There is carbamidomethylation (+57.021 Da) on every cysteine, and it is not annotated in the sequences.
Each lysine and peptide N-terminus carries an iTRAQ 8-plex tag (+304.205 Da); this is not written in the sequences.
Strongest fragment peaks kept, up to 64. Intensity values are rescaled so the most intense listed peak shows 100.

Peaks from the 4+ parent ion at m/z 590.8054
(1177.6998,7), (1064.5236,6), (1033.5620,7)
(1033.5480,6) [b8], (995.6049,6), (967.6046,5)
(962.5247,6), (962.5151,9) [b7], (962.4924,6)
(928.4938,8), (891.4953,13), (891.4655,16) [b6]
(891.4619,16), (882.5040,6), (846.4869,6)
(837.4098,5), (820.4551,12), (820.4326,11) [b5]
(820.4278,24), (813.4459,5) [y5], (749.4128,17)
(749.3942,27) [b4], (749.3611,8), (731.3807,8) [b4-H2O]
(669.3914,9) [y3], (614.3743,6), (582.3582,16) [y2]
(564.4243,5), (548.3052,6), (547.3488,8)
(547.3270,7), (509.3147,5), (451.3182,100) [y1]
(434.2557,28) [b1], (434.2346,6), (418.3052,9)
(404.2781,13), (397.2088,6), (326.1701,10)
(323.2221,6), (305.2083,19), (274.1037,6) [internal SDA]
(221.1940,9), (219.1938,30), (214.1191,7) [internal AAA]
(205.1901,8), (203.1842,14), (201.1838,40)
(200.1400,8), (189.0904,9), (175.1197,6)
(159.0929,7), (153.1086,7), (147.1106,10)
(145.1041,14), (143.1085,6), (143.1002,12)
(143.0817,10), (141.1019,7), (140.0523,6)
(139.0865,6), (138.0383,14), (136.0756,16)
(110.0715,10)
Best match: ELSDAAAAALSENGSSMK
Match confidence: 90%
Mods: only the fixed ones; Formula: C84[13C]14H166N26[15N]2O36S; Monoisotopic mass: 2359.2151 Da; Intensity explained: 32%; Protein: Glycosyltransferase (Ahy_A02g009525, A0A445EHA2); Measured neutral mass: 2359.192 Da; Residues whose order the peaks leave open: L2-D4, A9-N13, G14-S15

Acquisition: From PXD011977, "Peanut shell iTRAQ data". Sample from Arachis hypogaea. Recorded for this sample: run type: fraction series; material: shell; extract: high-pH reversed-phase peptide fraction; itraq channels: mixed treatment conditions. The proteins were cleaved with trypsin. The instrument in this experiment was TripleTOF 5600.